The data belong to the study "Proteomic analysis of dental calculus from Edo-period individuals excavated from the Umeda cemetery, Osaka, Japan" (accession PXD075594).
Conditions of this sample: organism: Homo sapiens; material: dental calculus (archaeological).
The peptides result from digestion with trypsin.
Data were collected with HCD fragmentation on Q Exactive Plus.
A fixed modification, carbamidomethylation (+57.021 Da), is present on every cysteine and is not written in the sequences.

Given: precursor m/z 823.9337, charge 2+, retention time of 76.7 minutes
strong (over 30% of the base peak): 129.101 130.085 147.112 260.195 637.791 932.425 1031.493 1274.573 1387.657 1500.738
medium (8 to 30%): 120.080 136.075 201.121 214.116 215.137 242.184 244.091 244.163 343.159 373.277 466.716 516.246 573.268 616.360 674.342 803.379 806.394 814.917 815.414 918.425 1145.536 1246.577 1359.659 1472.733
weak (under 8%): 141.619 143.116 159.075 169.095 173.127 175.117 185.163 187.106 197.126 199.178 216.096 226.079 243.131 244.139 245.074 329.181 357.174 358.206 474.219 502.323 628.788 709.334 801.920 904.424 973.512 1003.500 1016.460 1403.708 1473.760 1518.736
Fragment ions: 147.112 y1+ +K | 260.195 y2+ +L | 373.277 y3+ +I | 502.323 y4+ +E | 616.360 y5+ +N | 973.512 y8+ +EEV | 1403.708 y12+ | 244.139 b2+ +SR | 474.219 b4+ +ET | 674.342 b6+ +TV | 803.379 b7+ +E | 932.425 b8+ +E | 466.716 b8++ | 1031.493 b9+ +V | 516.246 b9++ | 1145.536 b10+ +N | 573.268 b10++ | 1274.573 b11+ +E | 637.791 b11++ | 1387.657 b12+ +I | 1500.738 b13+ +L | 129.101 y1-H2O+ | 130.085 y1-NH3+ | 242.184 y2-H2O+ | 628.788 b11-H2O++ | 904.424 a8+ | 1003.500 a9+ | 1246.577 a11+ | 1359.659 a12+ | 814.917 parent-H2O++ | 815.414 parent-NH3++ | 173.127 internal-TV-CO | 201.121 internal-TV | 214.116 internal-VN | 215.137 internal-EI-CO | 216.096 internal-NE-CO | 226.079 internal-NE-H2O | 243.131 internal-EI | 244.091 internal-NE | 343.159 internal-EVN | 357.174 internal-NEI
Proposed sequence: SRETTVEEVNEILK
Confidence: confident, 99%
Elemental formula: C69H119N19O27 | Calculated mass: 1645.8523 Da | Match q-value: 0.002 | Precursor neutral mass: 1645.853 Da | Stretches of unproven order: S1-R2, E3-T4, T5-V6